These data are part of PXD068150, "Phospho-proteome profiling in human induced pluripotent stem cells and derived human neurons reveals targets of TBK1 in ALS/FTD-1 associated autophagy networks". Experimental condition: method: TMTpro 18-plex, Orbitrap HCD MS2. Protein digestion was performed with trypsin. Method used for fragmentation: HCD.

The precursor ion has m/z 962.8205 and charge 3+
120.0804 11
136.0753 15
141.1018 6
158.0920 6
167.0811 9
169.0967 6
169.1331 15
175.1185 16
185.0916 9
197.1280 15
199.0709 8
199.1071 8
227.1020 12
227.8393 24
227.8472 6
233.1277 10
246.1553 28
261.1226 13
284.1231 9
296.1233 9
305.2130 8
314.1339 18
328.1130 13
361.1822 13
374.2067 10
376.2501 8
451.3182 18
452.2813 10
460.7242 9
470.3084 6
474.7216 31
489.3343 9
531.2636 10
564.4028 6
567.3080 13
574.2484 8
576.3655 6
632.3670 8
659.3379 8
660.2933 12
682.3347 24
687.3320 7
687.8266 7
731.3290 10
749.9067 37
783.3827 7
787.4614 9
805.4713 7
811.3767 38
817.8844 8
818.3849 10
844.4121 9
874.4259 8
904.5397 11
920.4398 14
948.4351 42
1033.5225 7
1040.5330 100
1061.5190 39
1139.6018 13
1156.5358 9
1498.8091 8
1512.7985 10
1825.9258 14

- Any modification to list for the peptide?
  Yes, the following: a TMTpro tag on the N-terminus and deamidation on N2.

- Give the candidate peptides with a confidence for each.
  (tmtpro)-FN(deam)DEHIPESPYLVPVIAPSDDAR
Match confidence: very high, 99%

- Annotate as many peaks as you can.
  120.08: Imm-F, 136.08: Imm-Y, 141.10: int AP-CO, 158.09: y1-NH3+, 167.08: int SP-H2O, 169.10: int AP, 169.13: int VP-CO, 175.12: y1+, 185.09: int SP, 197.13: int VP, 199.11: int PE-CO, 227.10: int PE, 233.13: int PY-CO, 246.16: y2+, 261.12: int PY, 296.12: int PES-H2O, 305.21: intact tag, 314.13: int PES, 361.18: y3+, 374.21: int PYL, 452.28: b1+, 474.72: b5++, 531.26: b6++, 567.31: b2+, 574.25: int PESPY, 660.29: y6+, 682.33: b3+, 687.33: int PESPYL, 687.83: b9++, 731.33: y7+, 783.38: a4+, 811.38: b4+, 817.88: b11++, 818.38: b11++ isotope, 844.41: y8+, 874.43: b12++, 920.44: a5+, 948.44: b5+, 1033.52: a6+, 1040.53: y10+, 1061.52: b6+, 1139.60: y11+, 1512.80: y14+, 1825.93: y17+

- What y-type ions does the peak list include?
  y1, y2, y3, y6, y7, y8, y10, y11, y14 and y17.

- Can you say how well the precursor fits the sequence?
  We calculate m/z 962.8209, so the error is -0.4 ppm.

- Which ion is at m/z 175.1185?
  m/z 175.1185 is due to y1+, that is, the last residue (R), charge 1+.

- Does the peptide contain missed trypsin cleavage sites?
  Count: 0.